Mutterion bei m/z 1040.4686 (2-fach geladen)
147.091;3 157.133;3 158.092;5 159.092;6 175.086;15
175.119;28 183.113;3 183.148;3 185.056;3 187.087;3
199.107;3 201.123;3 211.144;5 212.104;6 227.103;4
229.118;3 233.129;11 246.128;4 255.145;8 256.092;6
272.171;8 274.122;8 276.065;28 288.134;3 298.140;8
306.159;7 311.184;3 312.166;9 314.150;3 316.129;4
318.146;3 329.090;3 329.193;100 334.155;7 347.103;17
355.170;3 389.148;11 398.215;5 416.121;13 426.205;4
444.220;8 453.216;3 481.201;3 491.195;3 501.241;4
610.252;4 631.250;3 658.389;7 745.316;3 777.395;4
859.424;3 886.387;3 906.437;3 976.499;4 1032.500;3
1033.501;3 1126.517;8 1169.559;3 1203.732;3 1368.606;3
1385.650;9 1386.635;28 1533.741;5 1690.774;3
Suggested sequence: IC[Carbamidomethyl]DASFPYGYEYLGN[Deamidated]GPR
Match confidence: high, 99%
Precursor error: +8.8 ppm
Bond coverage: 11 of 17
Neutral mass: 2078.923 Da
Order not shown by the fragments: I1-C2, A4-F6, P7-Y8, G9-Y10, Y12-L13
Explained peaks: [(158.09, "y(1)-NH3+"), (175.12, "y(1)+"), (246.13, "a(2)+"), (255.15, "y(2)-NH3+"), (272.17, "y(2)+"), (274.12, "b(2)+"), (276.07, "C[Carbamidomethyl]D internal"), (311.18, "y(3)-H2O+"), (312.17, "y(3)-NH3+"), (318.15, "PYG internal"), (329.19, "y(3)+"), (347.10, "C[Carbamidomethyl]DA internal"), (389.15, "b(3)+"), (444.22, "y(4)+"), (501.24, "y(5)+"), (610.25, "PYGYE internal"), (777.40, "y(7)+"), (906.44, "y(8)+"), (1126.52, "y(10)+"), (1386.64, "y(12)+")]

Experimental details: Taxonomy: Chlamydomonas reinhardtii. The sample: strain: M32; genotype: wild type; material: isolated cilia. Proteins were digested with trypsin. Fragment spectra were generated by HCD and measured on Q Exactive HF.